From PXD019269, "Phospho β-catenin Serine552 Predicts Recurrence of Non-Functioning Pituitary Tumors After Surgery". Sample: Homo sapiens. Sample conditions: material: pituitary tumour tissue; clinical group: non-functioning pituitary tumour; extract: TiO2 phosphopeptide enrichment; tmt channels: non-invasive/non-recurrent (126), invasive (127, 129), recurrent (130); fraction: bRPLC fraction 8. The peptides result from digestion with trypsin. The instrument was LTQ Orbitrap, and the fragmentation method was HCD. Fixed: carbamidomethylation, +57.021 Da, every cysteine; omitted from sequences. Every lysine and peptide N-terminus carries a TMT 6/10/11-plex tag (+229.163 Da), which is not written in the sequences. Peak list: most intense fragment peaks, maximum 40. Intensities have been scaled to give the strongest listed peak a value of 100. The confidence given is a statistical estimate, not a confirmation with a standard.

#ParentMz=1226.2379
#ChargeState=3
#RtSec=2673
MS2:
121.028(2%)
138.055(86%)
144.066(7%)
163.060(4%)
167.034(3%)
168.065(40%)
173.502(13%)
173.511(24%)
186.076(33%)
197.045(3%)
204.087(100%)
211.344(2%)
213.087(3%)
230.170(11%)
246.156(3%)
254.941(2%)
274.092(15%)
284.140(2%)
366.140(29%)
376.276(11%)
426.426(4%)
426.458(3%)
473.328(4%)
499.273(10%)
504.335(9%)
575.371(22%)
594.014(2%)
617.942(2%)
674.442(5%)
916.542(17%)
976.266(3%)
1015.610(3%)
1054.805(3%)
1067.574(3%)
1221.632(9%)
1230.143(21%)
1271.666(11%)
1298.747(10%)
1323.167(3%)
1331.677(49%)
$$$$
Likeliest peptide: GPDLSN(HexNAc2Hex5)CTSPWVNQVAQK as its M+1 isotope
Est. probability: 90%
Close rivals: none
Chemical formula: C147[13C]8H249N29[15N]2O68S
Share of listed intensity explained: 80%
Backbone bonds with an ion: 8 of 17
Protein: Adhesion G protein-coupled receptor L1 (ADGRL1, O94910)
Residues: 526-543
Organism: Homo sapiens
Neutral mass: 3675.692 Da (M+1 peak)
Order not fixed by the main ion series: G1-D3, L4-S9, P10-W11, N13-Q14
Peak annotations:
204.09 HexNAc
138.06 HexNAc fragment
1331.68 Y1^2
168.07 HexNAc-2H2O
186.08 HexNAc-H2O
366.14 HexHexNAc
575.37 y3
1230.14 Y0^2
916.54 y6
376.28 y1
230.17 whole tag
499.27 b3
1298.75 y9
504.34 y2
144.07 HexNAc fragment
674.44 y4
1015.61 y7
213.09 internal PD
284.14 internal PW